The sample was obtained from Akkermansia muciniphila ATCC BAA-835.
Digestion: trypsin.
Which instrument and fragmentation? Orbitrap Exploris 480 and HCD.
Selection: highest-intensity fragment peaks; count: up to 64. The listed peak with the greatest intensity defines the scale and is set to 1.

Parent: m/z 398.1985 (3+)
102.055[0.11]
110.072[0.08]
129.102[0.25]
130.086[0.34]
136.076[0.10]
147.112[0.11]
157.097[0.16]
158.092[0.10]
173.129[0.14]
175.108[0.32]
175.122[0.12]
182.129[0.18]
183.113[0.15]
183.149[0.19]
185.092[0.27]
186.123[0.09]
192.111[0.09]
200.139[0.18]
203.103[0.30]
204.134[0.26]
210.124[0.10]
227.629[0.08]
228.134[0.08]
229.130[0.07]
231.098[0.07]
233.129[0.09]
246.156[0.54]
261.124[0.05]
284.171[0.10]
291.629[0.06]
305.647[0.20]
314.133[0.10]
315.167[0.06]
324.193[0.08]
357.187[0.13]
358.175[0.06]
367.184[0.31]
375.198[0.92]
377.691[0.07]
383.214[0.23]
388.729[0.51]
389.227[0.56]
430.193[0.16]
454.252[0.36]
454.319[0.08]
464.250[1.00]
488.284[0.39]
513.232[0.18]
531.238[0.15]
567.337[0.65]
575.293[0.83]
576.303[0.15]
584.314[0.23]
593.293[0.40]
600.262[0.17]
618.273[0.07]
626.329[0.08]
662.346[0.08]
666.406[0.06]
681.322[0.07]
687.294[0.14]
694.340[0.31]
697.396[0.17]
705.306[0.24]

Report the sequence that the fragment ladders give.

The precursor, m/z 398.1985 with charge state 3+, has neutral mass 1191.574 Da.

Starting from water plus a proton (19.018), the y series reads from the C-terminus:
y2 246.156: +227.138 = a gap, perhaps A + R, or L/I + N, or Q + V
y3 375.198: +129.042 = E
y4 488.284: +113.086 = L/I
y6 662.346: +174.062 = a gap, perhaps A + C, or S + S
Going from the last y ion to the whole peptide (MH+): 530.23 = a gap (residues unknown)

With a proton (1.007) as the starting point, the b ladder from the N-terminus reads:
b2 186.123: +185.116 = a gap, perhaps G + K
b3 315.167: +129.044 = E
b4 430.193: +115.026 = D
b5 531.238: +101.045 = T
b6 618.273: +87.035 = S
b7 705.306: +87.033 = S

Reading, N- to C-terminus: [gap 185.116]EDTSSLE[gap 227.138] (unresolved stretches are given as masses). L stands for leucine or isoleucine, which have the same mass.

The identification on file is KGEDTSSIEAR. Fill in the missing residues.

185.116 Da is KG, whose residues add up to 185.116.
227.138 Da is AR, whose residues add up to 227.138.
The whole peptide comes to 1191.573 Da, against 1191.574 measured.

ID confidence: 99%
Marked peaks: immonium E (102.06); y1-17 (158.09); b2 (186.12); y2-17 (229.13); y2 (246.16); b3 (315.17); y3-18 (357.19); y3-17 (358.18); y3 (375.20); b4 (430.19); y4 (488.28); b5-18 (513.23); b5 (531.24); b6-18 (600.26); b6 (618.27); y6 (662.35); b7-18 (687.29); b7 (705.31)